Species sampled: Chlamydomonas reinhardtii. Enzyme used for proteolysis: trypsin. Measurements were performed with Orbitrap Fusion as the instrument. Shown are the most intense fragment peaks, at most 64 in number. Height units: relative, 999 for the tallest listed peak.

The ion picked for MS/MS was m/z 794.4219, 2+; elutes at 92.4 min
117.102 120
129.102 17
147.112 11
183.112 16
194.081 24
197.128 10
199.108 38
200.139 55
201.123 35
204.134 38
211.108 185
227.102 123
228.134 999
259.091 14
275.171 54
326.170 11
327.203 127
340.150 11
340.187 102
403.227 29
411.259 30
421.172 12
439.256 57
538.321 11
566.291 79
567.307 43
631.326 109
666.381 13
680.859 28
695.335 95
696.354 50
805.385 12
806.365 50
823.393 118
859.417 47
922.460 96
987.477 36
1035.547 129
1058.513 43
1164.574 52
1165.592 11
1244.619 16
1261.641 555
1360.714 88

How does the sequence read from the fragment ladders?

The uncharged mass of the precursor at m/z 794.4219 (2+) is 1586.829 Da.

y ions read from the C-terminal end; the starting point is water plus a proton (19.018):
y1 147.112: +128.094 = K
y2 204.134: +57.022 = G
y3 275.171: +71.037 = A
y4 403.227: +128.056 = Q
y5 566.291: +163.064 = Y
y6 695.335: +129.044 = E
y7 823.393: +128.058 = Q
y8 922.460: +99.067 = V
y9 1035.547: +113.087 = L/I
y11 1261.641: +226.094 = possibly E + P
y12 1360.714: +99.073 = V
Last y ion to whole peptide (MH+): 227.12 = possibly A + R, or L/I + N, or Q + V

In the b series, reading runs from the N-terminus and begins at a proton (1.007):
b2 228.134: +227.127 = possibly A + R, or L/I + N, or Q + V
b3 327.203: +99.069 = V
b ion 666.381: +339.178 = an unassigned stretch

Reading, N- to C-terminus: <227.127>V<226.094>LVQEYQAGK (unresolved stretches are given as masses). I and L are not distinguished.

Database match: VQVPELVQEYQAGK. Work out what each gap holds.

- VQ: calculated 227.127, observed 227.127
- PE: calculated 226.095, observed 226.094
Peptide mass: 1586.830 Da (calculated).

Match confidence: 99%
Assignments: 228.134 b2 | 1261.641 y11 | 211.108 b2-NH3 | 1035.547 y9 | 327.203 b3 | 227.102 int(PE) | 823.393 y7 | 631.326 y11²⁺ | 340.187 int(PEL) | 922.460 y8 | 695.335 y6 | 1360.714 y12 | 566.291 y5 | 439.256 int(VPEL) | 200.139 a2 | 275.171 y3 | 696.354 int(PELVQE) | 806.365 y7-NH3 | 204.134 y2 | 199.108 int(PE-CO) | 403.227 y4 | 680.859 y12²⁺ | 129.102 y1-H2O | 1244.619 y11-NH3 | 666.381 b6 | 805.385 y7-H2O | 421.172 int(QEY) | 147.112 y1 | 326.170 int(VPE) | 197.128 int(VP)